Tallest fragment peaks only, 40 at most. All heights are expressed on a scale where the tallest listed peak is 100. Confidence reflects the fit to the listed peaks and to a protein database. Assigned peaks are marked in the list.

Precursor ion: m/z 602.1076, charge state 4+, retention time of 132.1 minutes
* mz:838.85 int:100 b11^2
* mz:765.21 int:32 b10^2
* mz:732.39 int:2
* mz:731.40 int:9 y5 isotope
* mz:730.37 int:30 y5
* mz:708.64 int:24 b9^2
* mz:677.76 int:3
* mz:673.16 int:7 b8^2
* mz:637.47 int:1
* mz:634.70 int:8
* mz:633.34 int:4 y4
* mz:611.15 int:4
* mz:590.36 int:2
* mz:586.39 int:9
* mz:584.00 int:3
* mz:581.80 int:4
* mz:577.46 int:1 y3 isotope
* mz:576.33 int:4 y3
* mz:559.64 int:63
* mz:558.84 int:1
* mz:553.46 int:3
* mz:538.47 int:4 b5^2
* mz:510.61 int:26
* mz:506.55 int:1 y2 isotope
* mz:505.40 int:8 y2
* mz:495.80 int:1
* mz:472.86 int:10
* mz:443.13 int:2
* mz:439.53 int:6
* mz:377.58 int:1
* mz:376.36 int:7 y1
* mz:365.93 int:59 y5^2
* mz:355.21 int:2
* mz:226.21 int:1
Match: (tmt)-LK(tmt)EVFPTAALM(ox)PGAEK(tmt) [very strong, 99%]
Cleavages seen: 9 of 15
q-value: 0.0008
Species: Homo sapiens
Observed mass: 2404.401 Da
Order not shown by the fragments: L1-F5, P6-A8

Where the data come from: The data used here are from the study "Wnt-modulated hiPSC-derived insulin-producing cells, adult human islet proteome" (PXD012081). The sample is from Homo sapiens. Sample details: run type: fraction series; material: hiPSC-derived pancreatic endocrine cells and adult pancreatic islets (mixed in TMT pool); extract: basic pH reversed-phase peptide fraction. Proteolytic enzyme: trypsin. The fragmentation method was CID, and the measurements were made on Orbitrap Fusion. Expect fragment mass errors of up to 0.5 m/z.